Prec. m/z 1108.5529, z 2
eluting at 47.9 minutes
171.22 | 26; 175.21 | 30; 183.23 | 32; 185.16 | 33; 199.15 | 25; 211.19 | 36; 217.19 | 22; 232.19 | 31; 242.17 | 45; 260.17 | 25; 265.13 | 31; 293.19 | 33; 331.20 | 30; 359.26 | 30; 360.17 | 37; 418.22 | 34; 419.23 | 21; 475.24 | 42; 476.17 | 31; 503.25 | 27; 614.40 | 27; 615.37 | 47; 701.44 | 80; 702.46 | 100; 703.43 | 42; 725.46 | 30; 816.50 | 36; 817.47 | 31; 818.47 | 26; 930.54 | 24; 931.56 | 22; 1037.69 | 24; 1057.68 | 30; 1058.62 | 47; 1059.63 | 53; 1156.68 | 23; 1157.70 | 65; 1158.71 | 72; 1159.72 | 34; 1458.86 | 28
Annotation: 701.44 (y6), 816.50 (y7), 418.22 (y3), 232.19 (y2), 1057.68 (y9), 175.21 (y1), 614.40 (y5), 171.22 (a2), 199.15 (b2), 1156.68 (y10)
Ranked matches:
  VVSPFDDSNVVQIDSPVWGR - confident, 99%
Mods: none | Molecular formula: C99H150N26O32 | Error: +0.1 ppm | Intensity explained: 23% | Taxon: Apis mellifera | Precursor neutral mass: 2215.091 Da | Termini: one end was not made by the enzyme

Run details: The specimen is from Apis mellifera. The sample: material: hemocytes; extract: cell-surface tryptic shaving peptides. Digestion enzyme: trypsin. The mass spectrometer used was Orbitrap Exploris 240, with HCD as the fragmentation method. Fragments were measured at unit resolution, so match them within 0.5 m/z.